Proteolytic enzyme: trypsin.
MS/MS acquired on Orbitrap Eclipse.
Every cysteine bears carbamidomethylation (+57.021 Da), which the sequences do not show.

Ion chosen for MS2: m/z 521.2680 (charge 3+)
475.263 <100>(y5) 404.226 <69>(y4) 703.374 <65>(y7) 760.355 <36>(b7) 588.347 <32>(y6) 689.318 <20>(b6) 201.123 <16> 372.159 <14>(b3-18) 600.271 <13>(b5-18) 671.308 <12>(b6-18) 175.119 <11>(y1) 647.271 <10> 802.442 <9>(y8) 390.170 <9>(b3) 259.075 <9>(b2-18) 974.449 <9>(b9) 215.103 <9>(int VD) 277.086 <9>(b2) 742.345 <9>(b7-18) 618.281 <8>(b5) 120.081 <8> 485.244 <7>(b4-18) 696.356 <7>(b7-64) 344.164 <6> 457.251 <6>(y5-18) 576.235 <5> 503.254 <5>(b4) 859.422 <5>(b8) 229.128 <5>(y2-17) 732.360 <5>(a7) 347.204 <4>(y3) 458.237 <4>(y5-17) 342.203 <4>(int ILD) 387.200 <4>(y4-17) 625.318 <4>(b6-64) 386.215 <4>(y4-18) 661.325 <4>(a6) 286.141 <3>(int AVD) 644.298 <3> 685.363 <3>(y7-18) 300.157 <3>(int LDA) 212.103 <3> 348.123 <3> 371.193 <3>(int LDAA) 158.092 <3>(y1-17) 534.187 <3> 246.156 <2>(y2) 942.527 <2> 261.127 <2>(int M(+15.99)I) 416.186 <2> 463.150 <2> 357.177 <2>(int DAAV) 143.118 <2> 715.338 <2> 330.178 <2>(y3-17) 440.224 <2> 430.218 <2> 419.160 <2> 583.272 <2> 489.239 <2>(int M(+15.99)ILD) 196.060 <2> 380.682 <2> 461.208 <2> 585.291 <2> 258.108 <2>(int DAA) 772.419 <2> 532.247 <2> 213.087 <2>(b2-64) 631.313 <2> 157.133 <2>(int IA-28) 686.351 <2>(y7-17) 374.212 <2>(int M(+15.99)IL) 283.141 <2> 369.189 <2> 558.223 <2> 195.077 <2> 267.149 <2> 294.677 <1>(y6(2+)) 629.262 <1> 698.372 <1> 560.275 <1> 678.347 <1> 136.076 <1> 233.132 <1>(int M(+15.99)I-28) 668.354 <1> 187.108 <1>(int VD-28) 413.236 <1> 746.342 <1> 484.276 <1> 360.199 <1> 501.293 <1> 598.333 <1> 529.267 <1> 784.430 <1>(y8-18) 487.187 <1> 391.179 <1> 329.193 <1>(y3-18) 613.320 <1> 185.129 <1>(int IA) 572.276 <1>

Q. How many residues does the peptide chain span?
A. 15 residues in total.

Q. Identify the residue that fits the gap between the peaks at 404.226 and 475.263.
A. The gap amounts to 71.037; the matching residue is alanine (A) at residue mass 71.037.

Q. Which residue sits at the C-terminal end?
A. That is arginine (R).

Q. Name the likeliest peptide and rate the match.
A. EM(+15.99)ILDAAVDIAGTAR (confidence 99%)

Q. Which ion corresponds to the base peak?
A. You are looking at y5 at m/z 475.263, which corresponds to the last 5 residues (AGTAR), charge 1+.

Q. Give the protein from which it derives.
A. Water stress and hypersensitive response domain-containing protein (KIW84_074402, A0A9D5A0G8, Pisum sativum), residues 187 to 201.

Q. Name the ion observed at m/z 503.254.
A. That peak, m/z 503.254, is b4: the first 4 residues (EMIL), charge 1+.

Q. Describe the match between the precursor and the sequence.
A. Calculated m/z 521.2679 implies an error of +0.3 ppm.